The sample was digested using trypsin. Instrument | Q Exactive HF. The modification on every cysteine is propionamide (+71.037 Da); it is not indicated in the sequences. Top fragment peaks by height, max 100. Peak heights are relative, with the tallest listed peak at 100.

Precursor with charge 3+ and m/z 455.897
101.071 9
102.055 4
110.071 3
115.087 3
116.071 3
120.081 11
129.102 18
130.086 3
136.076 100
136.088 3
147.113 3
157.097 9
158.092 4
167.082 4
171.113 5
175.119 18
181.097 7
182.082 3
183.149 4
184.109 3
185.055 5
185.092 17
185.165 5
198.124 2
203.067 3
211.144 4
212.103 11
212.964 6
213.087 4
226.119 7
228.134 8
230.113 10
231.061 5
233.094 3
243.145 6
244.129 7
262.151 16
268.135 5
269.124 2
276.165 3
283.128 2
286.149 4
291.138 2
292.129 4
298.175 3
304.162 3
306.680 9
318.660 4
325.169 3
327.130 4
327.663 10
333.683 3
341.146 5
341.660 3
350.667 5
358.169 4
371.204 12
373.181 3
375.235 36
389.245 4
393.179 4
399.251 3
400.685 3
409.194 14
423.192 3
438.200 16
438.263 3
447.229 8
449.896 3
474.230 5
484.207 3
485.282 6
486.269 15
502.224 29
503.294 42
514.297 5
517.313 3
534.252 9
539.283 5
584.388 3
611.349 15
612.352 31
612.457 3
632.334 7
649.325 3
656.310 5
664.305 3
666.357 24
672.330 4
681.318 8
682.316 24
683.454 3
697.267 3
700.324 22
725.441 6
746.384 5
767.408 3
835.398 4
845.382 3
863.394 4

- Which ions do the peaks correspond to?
  175.119 (y1 +R) | 262.151 (y2 +S) | 375.235 (y3 +L) | 503.294 (y4 +Q) | 666.357 (y5 +Y) | 333.683 (y5^2) | 767.408 (y6 +T) | 286.149 (b2 +ER) | 373.181 (b3 +S) | 502.224 (b4 +E) | 700.324 (b6 +PT) | 350.667 (b6^2) | 863.394 (b7 +Y) | 158.092 (y1-NH3) | 485.282 (y4-H2O) | 486.269 (y4-NH3) | 243.145 (y4-H2O^2) | 649.325 (y5-NH3) | 325.169 (y5-NH3^2) | 269.124 (b2-NH3) | 291.138 (b5-H2O^2) | 682.316 (b6-H2O) | 341.660 (b6-H2O^2) | 845.382 (b7-H2O) | 423.192 (b7-H2O^2) | 102.055 (a1) | 474.230 (a4) | 672.330 (a6) | 835.398 (a7) | 449.896 (parent-H2O^3) | 292.129 (internal YQ) | 393.179 (internal TYQ) | 101.071 (immonium Q) | 136.076 (immonium Y)

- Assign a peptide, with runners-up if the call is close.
  ERSEPTYQLSR
Certainty: high, 99%

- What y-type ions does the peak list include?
  y1, y2, y3, y4, y5 and y6.

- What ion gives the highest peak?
  At m/z 136.076: immonium Y, corresponding to the immonium ion of tyrosine.

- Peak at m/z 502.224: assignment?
  The identity of the m/z 502.224 peak is b4: the first 4 residues (ERSE), charge 1+.

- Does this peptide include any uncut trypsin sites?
  Yes, 1; the enzyme did not cut after R2.